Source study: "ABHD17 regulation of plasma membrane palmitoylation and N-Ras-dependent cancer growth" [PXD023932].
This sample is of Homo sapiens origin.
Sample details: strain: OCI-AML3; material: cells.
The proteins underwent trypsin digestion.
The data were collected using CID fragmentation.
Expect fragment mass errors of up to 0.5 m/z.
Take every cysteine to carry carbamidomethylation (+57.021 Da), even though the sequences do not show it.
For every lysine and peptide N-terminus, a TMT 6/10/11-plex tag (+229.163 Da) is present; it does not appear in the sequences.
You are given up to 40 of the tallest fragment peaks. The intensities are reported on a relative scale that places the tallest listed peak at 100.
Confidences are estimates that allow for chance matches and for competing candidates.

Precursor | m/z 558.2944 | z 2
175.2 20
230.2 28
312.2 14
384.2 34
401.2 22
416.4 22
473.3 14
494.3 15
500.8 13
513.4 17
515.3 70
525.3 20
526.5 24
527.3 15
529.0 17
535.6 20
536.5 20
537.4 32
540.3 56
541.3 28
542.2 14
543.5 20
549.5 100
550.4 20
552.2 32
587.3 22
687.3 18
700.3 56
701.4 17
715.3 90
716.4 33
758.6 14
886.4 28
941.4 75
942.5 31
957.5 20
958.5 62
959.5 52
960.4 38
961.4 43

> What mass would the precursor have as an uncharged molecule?
(m/z − 1.00728) × 2 = 1114.574 Da.

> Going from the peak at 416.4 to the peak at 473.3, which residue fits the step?
The peaks are 56.9 apart, matching glycine (G) with residue mass 57.0.

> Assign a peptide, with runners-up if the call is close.
WGNQPER
Certainty: very high, 98%
Alternatives: none

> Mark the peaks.
y1: 175.2
y3-NH3: 384.2
y3: 401.2
b1: 416.4
b2: 473.3
prec-H2O^2+: 549.5
b3: 587.3
a4: 687.3
y6: 700.3
y6 iso1: 701.4
b4: 715.3
b4 iso1: 716.4
b6: 941.4
b6 iso1: 942.5

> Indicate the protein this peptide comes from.
NADH-ubiquinone oxidoreductase chain 4 (MT-ND4, P03905), residues 136 to 142.

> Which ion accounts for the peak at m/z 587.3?
m/z 587.3: b3, the first 3 residues (WGN), charge 1+.

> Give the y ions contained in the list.
y1, y3 and y6.